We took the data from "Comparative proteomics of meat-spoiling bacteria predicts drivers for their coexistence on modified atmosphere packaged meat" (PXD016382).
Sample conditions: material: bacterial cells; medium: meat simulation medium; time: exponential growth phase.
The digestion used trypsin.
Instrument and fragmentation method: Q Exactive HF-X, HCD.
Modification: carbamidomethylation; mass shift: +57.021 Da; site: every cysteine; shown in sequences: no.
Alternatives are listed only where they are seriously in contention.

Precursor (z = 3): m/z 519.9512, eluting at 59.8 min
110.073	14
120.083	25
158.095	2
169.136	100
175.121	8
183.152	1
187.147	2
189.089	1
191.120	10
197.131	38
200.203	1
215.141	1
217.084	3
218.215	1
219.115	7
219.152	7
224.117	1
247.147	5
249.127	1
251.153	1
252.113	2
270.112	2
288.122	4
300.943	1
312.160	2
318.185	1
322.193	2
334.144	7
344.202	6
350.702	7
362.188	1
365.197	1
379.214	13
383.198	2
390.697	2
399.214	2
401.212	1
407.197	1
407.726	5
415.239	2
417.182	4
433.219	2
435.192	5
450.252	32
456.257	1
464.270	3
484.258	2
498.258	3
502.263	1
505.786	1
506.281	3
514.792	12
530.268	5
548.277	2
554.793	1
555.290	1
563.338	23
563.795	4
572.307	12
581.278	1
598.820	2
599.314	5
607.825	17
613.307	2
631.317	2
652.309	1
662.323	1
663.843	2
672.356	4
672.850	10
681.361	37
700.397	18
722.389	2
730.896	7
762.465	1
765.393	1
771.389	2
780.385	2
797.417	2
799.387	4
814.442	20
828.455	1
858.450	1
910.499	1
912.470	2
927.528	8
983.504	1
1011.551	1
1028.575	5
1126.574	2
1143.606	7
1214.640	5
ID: PVFADTLNHLAGFR - 99%
Modified residues: none
Precursor error: +14.0 ppm
Share of listed intensity explained: 92%
Bonds covered: 13 of 13
From protein: M3 family oligoendopeptidase (RAK27_06750, A0AAW9JS55)
Protein positions: 227-240
Taxon: Carnobacterium maltaromaticum
Neutral mass: 1556.832 Da
Specificity: one end was not made by the enzyme
Fragment matches: [(175.12, "y1"), (322.19, "y2"), (379.21, "y3"), (450.25, "y4"), (563.34, "y5"), (700.40, "y6"), (350.70, "y6++"), (814.44, "y7"), (407.73, "y7++"), (927.53, "y8"), (464.27, "y8++"), (1028.58, "y9"), (514.79, "y9++"), (1143.61, "y10"), (572.31, "y10++"), (1214.64, "y11"), (607.83, "y11++"), (681.36, "y12++"), (730.90, "y13++"), (197.13, "b2"), (344.20, "b3"), (415.24, "b4"), (530.27, "b5"), (631.32, "b6"), (858.45, "b8"), (498.26, "b9++"), (158.10, "y1-NH3"), (362.19, "y3-NH3"), (797.42, "y7-NH3"), (399.21, "y7-NH3++"), (910.50, "y8-NH3"), (1011.55, "y9-NH3"), (505.79, "y9-H2O++"), (506.28, "y9-NH3++"), (1126.57, "y10-NH3"), (563.80, "y10-NH3++"), (598.82, "y11-H2O++"), (599.31, "y11-NH3++"), (672.36, "y12-H2O++"), (672.85, "y12-NH3++"), (722.39, "y13-NH3++"), (613.31, "b6-H2O"), (169.14, "a2"), (187.15, "int TL-CO"), (189.09, "int DT-CO"), (191.12, "int FA-CO"), (215.14, "int TL"), (217.08, "int DT"), (219.12, "int FA"), (219.15, "int VF-CO"), (224.12, "int NH-CO"), (247.15, "int VF"), (251.15, "int HL"), (252.11, "int NH"), (270.11, "int ADT-H2O"), (288.12, "int ADT"), (318.19, "int VFA"), (334.14, "int FAD"), (365.20, "int LNH"), (401.21, "int ADTL"), (435.19, "int FADT"), (110.07, "imm H"), (120.08, "imm F")]